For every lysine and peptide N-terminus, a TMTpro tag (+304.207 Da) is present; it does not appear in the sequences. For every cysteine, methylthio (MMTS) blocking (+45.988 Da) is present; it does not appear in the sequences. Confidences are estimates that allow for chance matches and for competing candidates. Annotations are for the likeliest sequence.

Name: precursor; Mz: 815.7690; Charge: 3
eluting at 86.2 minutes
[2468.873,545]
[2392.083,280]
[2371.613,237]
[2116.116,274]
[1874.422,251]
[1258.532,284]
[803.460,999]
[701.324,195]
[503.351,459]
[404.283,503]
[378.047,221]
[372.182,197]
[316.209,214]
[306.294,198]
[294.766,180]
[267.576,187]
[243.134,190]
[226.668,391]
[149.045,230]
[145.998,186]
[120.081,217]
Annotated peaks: 404.283 [b1 +V], 503.351 [b2 +V], 803.460 [b5 +QGD]
Possible identities:
- VVQGDIGEANEDVTQIVEIL (prob. 0.60)
Neutral mass: 2444.285 Da

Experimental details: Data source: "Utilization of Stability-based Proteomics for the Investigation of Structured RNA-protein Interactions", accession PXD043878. Taxon: Homo sapiens. Conditions of this sample: strain: LNCaP; material: nuclear lysate. Proteins were cut into peptides with trypsin. Fragmentation by HCD; spectra measured on Orbitrap Exploris 480.